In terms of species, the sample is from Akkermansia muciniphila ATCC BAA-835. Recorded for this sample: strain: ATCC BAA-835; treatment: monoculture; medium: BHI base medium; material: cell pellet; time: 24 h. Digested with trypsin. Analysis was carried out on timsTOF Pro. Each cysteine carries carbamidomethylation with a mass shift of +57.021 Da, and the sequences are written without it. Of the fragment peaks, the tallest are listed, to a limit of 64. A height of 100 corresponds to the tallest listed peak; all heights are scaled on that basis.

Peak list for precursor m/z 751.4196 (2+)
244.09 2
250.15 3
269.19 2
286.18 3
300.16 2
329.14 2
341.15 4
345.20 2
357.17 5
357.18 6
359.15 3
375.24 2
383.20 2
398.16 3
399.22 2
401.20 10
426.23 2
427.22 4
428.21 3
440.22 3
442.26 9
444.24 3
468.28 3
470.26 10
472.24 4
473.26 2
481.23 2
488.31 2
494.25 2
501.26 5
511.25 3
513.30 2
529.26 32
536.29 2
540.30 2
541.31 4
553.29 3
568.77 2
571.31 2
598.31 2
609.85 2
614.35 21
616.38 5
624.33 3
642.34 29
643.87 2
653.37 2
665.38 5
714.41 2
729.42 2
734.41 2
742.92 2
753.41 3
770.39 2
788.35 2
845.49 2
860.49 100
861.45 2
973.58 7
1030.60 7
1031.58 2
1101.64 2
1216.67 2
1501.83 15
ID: TALDAGIPFQLTVR
Reliability: very strong, 99%
Also possible: none in contention
Modifications: none; Formula: C68H112N18O20; Error: -3.6 ppm; Explained intensity: 71%; Bonds covered: 9 of 13; Organism: Akkermansia muciniphila; Measured neutral mass: 1500.825 Da
Interpreted peaks: [(860.49, "y7"), (529.26, "b6"), (642.34, "b7"), (614.35, "a7"), (1501.83, "parent"), (401.20, "b4"), (442.26, "internal-QLTV"), (973.58, "y8"), (1030.60, "y9"), (665.38, "y12²⁺"), (616.38, "y5"), (472.24, "b5"), (511.25, "b6-H2O"), (624.33, "b7-H2O"), (286.18, "b3"), (444.24, "a5"), (375.24, "y3"), (1101.64, "y10"), (488.31, "y4"), (742.92, "parent-NH3²⁺"), (300.16, "internal-ALD"), (1216.67, "y11"), (244.09, "internal-DAG")]